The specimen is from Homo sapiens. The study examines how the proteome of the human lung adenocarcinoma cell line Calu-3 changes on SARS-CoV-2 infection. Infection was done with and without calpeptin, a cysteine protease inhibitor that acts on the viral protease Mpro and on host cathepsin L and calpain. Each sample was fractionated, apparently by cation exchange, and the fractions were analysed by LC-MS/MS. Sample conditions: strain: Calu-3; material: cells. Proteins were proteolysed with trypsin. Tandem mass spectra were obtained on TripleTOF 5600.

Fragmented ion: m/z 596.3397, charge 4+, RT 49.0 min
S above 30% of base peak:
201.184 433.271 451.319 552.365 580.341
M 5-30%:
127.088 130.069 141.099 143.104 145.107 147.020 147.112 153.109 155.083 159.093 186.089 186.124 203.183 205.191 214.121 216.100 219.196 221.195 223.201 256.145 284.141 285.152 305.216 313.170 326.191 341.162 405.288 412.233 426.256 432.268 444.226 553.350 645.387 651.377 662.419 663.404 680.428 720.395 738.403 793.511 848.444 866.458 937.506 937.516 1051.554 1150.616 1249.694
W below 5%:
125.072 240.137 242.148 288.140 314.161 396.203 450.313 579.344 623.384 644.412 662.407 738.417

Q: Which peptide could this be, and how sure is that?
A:
#1 (itraq8)-QFASQANVVGPWIQTK(itraq8) (prob. 0.99)

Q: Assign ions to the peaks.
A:
GP-CO internal	127.09
GP internal	155.08
immonium W	159.09
AN internal	186.09
NV-CO internal	186.12
NV internal	214.12
SQ internal	216.10
PW-CO internal	256.15
PW internal	284.14
GPW internal	341.16
b1	433.27
y1	451.32
y2	552.37
b2	580.34
a3	623.38
b3	651.38
y3-H2O	662.42
y3-NH3	663.40
y3	680.43
b4-H2O	720.40
b4	738.40
y4	793.51
b5-H2O	848.44
b5	866.46
b6	937.51
b7	1051.55
b8	1150.62
b9	1249.69

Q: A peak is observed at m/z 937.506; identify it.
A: m/z 937.506 = b6; the first 6 residues (QFASQA), charge 1+.

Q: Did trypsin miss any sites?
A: None.

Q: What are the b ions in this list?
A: b1, b2, b3, b4, b5, b6, b7, b8 and b9.